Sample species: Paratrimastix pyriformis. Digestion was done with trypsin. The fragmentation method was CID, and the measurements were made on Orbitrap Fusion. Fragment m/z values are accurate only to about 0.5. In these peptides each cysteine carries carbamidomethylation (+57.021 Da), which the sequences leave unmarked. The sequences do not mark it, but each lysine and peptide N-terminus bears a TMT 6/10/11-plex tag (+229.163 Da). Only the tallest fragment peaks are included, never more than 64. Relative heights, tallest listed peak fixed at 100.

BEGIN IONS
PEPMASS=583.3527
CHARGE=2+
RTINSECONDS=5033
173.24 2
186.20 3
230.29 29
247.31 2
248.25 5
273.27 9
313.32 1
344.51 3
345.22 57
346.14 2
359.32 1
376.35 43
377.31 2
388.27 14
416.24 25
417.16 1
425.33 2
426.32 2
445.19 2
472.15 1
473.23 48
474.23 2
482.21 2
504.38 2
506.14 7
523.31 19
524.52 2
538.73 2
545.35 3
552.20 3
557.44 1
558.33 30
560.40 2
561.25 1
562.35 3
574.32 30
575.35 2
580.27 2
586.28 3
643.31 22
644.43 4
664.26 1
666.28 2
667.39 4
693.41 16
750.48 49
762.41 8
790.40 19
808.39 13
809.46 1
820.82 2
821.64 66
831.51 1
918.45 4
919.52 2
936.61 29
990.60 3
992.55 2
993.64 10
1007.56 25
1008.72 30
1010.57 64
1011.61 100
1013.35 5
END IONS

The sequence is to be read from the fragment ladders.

Converting the precursor at m/z 583.3527 (2+) to neutral mass gives 1164.691 Da.

y ions in order from the C-terminus, measured from water plus a proton (19.018):
y1 376.35: +357.33 = K(+229.16)
y2 523.31: +146.96 = F
y3 580.27: +56.96 = G
y4 693.41: +113.14 = L/I
y5 750.48: +57.07 = G
y6 821.64: +71.16 = A
Step from the final y ion to the whole peptide (MH+): 344.06 = D with the terminal +229.16

b ions read from the N-terminal end; the starting point is a proton (1.007):
b1 345.22: +344.21 = D with the terminal +229.16
b2 416.24: +71.02 = A
b3 473.23: +56.99 = G
b4 586.28: +113.05 = L/I
b5 643.31: +57.03 = G
b6 790.40: +147.09 = F
Gap between the last b ion and the whole peptide (MH+, less water): 357.29 = K(+229.16)

The matched sequence, DAGLGFK, has a theoretical mass of 1164.691 Da. The steps do not tell L from I, so the letters chosen there are not shown by the ladders.

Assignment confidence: very high, 99%
Peaks accounted for:
821.64: y6
345.22: b1
750.48: y5
473.23: b3
376.35: y1
574.32: prec-H2O²⁺
416.24: b2
643.31: b5
790.40: b6
523.31: y2
693.41: y4
388.27: a2
762.41: a6
644.43: b5 iso1
562.35: y3-H2O
586.28: b4
580.27: y3
474.23: b3 iso1
377.31: y1 iso1
417.16: b2 iso1